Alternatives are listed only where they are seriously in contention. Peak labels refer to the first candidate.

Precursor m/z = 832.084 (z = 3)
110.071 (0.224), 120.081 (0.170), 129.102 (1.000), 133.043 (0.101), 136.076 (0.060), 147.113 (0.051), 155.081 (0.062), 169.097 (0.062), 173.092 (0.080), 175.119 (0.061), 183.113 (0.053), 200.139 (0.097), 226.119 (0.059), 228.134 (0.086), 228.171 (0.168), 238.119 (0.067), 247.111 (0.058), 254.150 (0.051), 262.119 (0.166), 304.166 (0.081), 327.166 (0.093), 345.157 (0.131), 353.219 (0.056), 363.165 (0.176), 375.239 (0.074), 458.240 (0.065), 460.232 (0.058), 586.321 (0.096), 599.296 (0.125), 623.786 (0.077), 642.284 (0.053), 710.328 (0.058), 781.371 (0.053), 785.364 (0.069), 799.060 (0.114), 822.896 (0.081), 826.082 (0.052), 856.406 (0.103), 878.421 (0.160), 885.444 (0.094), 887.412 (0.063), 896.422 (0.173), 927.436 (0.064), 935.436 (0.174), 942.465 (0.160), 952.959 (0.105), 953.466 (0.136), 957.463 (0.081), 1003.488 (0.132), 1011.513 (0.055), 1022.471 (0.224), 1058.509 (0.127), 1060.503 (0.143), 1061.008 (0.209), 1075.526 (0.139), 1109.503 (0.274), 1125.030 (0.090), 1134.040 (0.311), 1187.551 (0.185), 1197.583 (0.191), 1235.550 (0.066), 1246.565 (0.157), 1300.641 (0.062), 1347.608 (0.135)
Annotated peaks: 147.113 y1+ +K; 586.321 y6+; 885.444 y11+; 942.465 y12+ +G; 1197.583 y15+ +PSA; 599.296 y15++; 129.102 y1-H2O+; 200.139 y2-H2O+; 254.150 b3-H2O+; 353.219 b4-H2O+; 826.082 p-H2O+++
Candidates, best first:
1. LASVPSGGGGVAMAAAPSAGGGGGAPAAEAK (confidence 60%)
Measured neutral mass: 2493.230 Da

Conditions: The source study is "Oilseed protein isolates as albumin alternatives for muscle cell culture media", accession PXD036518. The sample: organism: Brassica napus; material: rapeseed protein isolate; extract: alkaline extraction, acid precipitation, soluble at pH 7.2, ultrafiltration 3 kDa. Proteolysis was carried out with trypsin. These are HCD spectra acquired on Orbitrap Exploris 480.